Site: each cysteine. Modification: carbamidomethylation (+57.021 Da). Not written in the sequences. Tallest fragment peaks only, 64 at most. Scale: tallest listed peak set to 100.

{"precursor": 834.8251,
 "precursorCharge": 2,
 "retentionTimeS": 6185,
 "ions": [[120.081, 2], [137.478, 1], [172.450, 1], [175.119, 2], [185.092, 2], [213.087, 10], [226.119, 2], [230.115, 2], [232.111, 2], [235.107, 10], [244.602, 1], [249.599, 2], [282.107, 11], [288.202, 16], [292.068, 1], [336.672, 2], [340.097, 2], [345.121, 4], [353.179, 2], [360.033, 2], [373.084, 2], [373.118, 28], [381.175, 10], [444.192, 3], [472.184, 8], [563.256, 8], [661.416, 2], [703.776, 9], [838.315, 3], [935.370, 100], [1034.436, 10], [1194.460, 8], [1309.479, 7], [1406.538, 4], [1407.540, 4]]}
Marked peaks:
175.119: y1 +R
288.202: y2 +L
563.256: y4 +CD
838.315: y6 +CD
935.370: y7 +P
1034.436: y8 +V
1194.460: y9 +C
1309.479: y10 +D
1406.538: y11 +P
703.776: y11^2+
235.107: a2
185.092: PD-CO internal
213.087: PD internal
373.118: PDC internal
472.184: PDCV internal
120.081: immonium F
1407.540: y11 iso1
Sequence: DFPDCVPCDCDLR (firm)
Error: -1.3 ppm
Observed mass: 1667.636 Da

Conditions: Species: Homo sapiens. Experimental condition: strain: SKOV3; material: exosomes from cell culture; health: epithelial ovarian cancer; method: Q Exactive LC-MS/MS. Digestion was done with trypsin. Fragmentation was carried out by HCD.